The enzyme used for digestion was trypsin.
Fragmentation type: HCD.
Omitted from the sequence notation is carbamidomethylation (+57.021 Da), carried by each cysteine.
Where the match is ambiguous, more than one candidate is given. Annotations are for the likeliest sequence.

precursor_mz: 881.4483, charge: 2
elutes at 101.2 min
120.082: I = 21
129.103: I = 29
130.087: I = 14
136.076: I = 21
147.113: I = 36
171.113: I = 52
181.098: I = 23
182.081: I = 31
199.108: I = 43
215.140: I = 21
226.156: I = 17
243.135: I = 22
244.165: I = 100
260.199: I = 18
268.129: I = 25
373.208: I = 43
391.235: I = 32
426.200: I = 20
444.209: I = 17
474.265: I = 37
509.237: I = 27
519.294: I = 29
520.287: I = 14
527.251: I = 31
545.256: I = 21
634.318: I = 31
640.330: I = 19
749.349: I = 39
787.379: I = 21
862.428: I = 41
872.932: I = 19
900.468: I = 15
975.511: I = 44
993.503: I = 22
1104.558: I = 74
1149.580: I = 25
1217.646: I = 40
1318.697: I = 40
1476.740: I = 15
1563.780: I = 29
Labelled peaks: 244.165 [y(2)], 1104.558 [y(9)], 171.113 [a(2)], 975.511 [y(8)], 373.208 [internal GTTI], 199.108 [b(2)], 862.428 [y(7)], 1217.646 [y(10)], 1318.697 [y(11)], 749.349 [y(6)], 147.113 [y(1)], 391.235 [y(3)], 634.318 [y(5)], 527.251 [b(6)-H2O], 129.103 [y(1)-H2O], 519.294 [y(4)], 1563.780 [y(14)], 268.129 [b(3)-H2O], 181.098 [b(2)-H2O], 243.135 [internal IE], 120.082 [Imm-F], 545.256 [b(6)], 215.140 [internal TI], 787.379 [b(8)], 426.200 [b(5)-H2O], 872.932 [prec-NH3^2+], 640.330 [b(7)-H2O], 226.156 [y(2)-H2O], 444.209 [b(5)], 1476.740 [y(13)], 900.468 [b(9)], 130.087 [y(1)-NH3]
Proposed peptide: PTSGTTIELIDDQFPK
Certainty: 0.99
Chemical formula: C78H124N18O28; Calculated mass: 1760.8832 Da; Explained intensity: 84%; Bond coverage: 13 of 15; Neutral mass: 1760.882 Da; Order taken from the database: P1-T2, G4-T5